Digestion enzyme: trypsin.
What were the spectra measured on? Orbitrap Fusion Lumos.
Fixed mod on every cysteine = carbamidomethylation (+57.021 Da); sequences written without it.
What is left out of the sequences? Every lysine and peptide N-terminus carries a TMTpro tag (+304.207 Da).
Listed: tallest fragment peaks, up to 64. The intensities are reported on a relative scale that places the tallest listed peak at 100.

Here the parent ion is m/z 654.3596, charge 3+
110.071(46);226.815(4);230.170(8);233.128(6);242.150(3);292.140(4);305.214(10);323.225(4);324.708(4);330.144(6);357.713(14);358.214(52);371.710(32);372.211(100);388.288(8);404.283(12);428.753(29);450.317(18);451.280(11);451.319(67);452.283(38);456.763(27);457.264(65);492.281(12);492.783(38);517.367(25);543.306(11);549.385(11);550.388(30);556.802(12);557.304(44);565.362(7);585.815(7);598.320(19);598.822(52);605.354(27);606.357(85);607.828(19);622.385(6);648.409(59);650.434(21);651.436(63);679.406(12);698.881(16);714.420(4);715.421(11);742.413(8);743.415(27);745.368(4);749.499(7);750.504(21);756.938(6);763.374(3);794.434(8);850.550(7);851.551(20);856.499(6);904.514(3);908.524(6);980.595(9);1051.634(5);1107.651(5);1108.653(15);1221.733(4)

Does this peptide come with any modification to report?
None.

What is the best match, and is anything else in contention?
VIMPYSTADGGNK (0.99)

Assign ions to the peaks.
y1 (451.319) | y2 (565.362) | y3 (622.385) | y4 (679.406) | y5 (794.434) | b1 (404.283) | b2 (517.367) | b3 (648.409) | b5 (908.524) | y3-NH3 (605.354) | intact tag (305.214)

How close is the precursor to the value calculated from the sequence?
The calculated m/z is 654.3601, so the error is -0.8 ppm.